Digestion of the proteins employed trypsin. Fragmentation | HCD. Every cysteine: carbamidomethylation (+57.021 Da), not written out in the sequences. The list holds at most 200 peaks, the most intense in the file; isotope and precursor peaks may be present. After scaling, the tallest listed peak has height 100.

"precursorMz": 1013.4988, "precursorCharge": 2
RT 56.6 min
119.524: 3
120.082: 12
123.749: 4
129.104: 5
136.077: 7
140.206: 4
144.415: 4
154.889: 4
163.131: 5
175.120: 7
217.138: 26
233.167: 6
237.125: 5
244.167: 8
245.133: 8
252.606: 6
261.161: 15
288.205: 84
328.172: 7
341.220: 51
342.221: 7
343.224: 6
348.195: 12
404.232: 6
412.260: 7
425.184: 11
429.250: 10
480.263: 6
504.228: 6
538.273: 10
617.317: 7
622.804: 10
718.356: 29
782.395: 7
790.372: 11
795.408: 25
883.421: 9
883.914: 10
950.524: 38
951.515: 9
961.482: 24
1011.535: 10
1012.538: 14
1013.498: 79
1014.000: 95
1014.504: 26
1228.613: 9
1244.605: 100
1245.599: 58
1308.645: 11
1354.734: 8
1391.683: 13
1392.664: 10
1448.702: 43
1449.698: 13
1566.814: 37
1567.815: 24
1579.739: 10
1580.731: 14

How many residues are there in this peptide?
The peptide is 17 residues long.

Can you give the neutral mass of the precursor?
Take the m/z, subtract 1.00728, multiply what remains by 2, and you get 2024.983 Da.

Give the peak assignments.
  175.120 y1 +R
  288.205 y2 +I
  718.356 y5 +WED
  961.482 y7 +KD
  1244.605 y10 +PAD
  622.804 y10^2
  1391.683 y11 +F
  1448.702 y12 +G
  1579.739 y13 +M
  790.372 y13^2
  883.421 y15^2 +SV
  261.161 b2 +IF
  348.195 b3 +S
  782.395 b7
  1308.645 b12
  429.250 b4-H2O
  617.317 b6-H2O
  233.167 a2
  1013.498 p^2
  120.082 immonium F
  1014.000 p^2 isotope
  1014.504 p^2 2nd isotope
  1245.599 y10 isotope
  1449.698 y12 isotope
  1580.731 y13 isotope

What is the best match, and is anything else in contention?
IFSVMGFPADKDWEDIR
Confidence: 0.99
Alternatives: n/a

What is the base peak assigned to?
The signal at m/z 1244.605 corresponds to y10, namely the last 10 residues (PADKDWEDIR), charge 1+.